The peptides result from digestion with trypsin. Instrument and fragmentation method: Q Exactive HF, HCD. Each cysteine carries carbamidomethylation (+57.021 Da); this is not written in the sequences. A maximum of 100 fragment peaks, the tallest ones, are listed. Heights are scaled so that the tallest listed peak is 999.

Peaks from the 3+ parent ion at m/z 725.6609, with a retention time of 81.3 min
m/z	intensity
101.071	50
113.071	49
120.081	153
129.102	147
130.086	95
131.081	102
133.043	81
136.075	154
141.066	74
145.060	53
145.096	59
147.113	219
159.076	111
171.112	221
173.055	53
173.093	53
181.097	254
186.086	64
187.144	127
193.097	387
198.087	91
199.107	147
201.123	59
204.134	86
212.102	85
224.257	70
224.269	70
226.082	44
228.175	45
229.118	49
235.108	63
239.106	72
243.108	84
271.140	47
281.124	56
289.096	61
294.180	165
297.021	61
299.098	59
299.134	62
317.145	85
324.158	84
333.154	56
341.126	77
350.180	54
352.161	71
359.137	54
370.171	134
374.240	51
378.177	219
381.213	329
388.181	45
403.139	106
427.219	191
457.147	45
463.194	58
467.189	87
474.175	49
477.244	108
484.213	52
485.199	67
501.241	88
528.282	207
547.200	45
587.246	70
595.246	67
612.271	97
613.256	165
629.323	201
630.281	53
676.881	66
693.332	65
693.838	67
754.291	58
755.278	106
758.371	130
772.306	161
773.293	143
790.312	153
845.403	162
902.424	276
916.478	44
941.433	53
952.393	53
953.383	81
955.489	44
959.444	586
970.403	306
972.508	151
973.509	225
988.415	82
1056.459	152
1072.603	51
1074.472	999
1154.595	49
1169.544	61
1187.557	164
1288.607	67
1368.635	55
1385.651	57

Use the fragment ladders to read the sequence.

The precursor at m/z 725.6609, charge 3+, has a neutral mass of 2173.961 Da.

Reading from the C-terminal end, the y series starts at water plus a proton (19.018):
y1 147.113: +128.095 = K
y2 294.180: +147.067 = F
y3 381.213: +87.033 = S
y4 528.282: +147.069 = F
y5 629.323: +101.041 = T
y6 758.371: +129.048 = E
y7 845.403: +87.032 = S
y8 902.424: +57.021 = G
y9 959.444: +57.020 = G
y10 1074.472: +115.028 = D
y11 1187.557: +113.085 = L/I
y12 1288.607: +101.050 = T
y13 1385.651: +97.044 = P
Final y -> MH+: 789.32 = unidentified residues

The b ions, taken from the N-terminus, build up from a proton (1.007):
b2 159.076: +158.069 = a gap (could be A + S, or G + T, in either order)
b4 317.145: +158.069 = a gap (could be A + S, or G + T, in either order)
b5 388.181: +71.036 = A
b7 630.281: +242.100 = a gap (could be N + Q, in either order)
b8 790.312: +160.031 = C(+57.02)
b10 988.415: +198.103 = a gap (could be P + T, in either order)

Combined: (158.069 Da)(158.069 Da)A(242.100 Da)CPTLDGGSETFSFK. These steps give only the mass of each gap. Leu and Ile weigh the same, so both are written L.

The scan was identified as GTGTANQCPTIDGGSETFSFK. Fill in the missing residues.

158.069 = GT (calculated 158.069)
158.069 = GT (calculated 158.069)
242.100 = NQ (calculated 242.102)
Total: 2173.959 Da calculated, 2173.961 Da from the precursor.

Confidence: 0.99
Matched peaks:
| m/z | ion |
|---|---|
| 101.071 | imm(Q) |
| 120.081 | imm(F) |
| 129.102 | y1-H2O |
| 130.086 | y1-NH3 |
| 131.081 | a2 |
| 133.043 | imm(C(cam)) |
| 141.066 | b2-H2O |
| 145.060 | internal-GS |
| 145.096 | internal-TA-CO |
| 147.113 | y1 |
| 159.076 | b2 |
| 171.112 | internal-PT-CO |
| 173.055 | internal-DG |
| 173.093 | internal-TA |
| 181.097 | internal-PT-H2O |
| 186.086 | internal-AN |
| 198.087 | b3-H2O |
| 199.107 | internal-PT |
| 201.123 | internal-ID-CO |
| 229.118 | internal-ID |
| 235.108 | internal-FS |
| 243.108 | internal-NQ |
| 289.096 | internal-QC |
| 294.180 | y2 |
| 299.134 | b4-H2O |
| 317.145 | b4 |
| 341.126 | internal-CPT-H2O |
| 359.137 | internal-CPT |
| 370.171 | b5-H2O |
| 381.213 | y3 |
| 388.181 | b5 |
| 403.139 | internal-NQC |
| 427.219 | internal-PTID |
| 474.175 | internal-ANQC |
| 484.213 | b6-H2O |
| 485.199 | b6-NH3 |
| 528.282 | y4 |
| 612.271 | b7-H2O |
| 613.256 | b7-NH3 |
| 629.323 | y5 |
| 630.281 | b7 |
| 693.332 | y13^2+ |
| 693.838 | y13^2+ M+1 |
| 758.371 | y6 |
| 772.306 | b8-H2O |
| 773.293 | b8-NH3 |
| 790.312 | b8 |
| 845.403 | y7 |
| 902.424 | y8 |
| 941.433 | y9-H2O |
| 959.444 | y9 |
| 970.403 | b10-H2O |
| 988.415 | b10 |
| 1056.459 | y10-H2O |
| 1074.472 | y10 |
| 1169.544 | y11-H2O |
| 1187.557 | y11 |
| 1288.607 | y12 |
| 1368.635 | y13-NH3 |
| 1385.651 | y13 |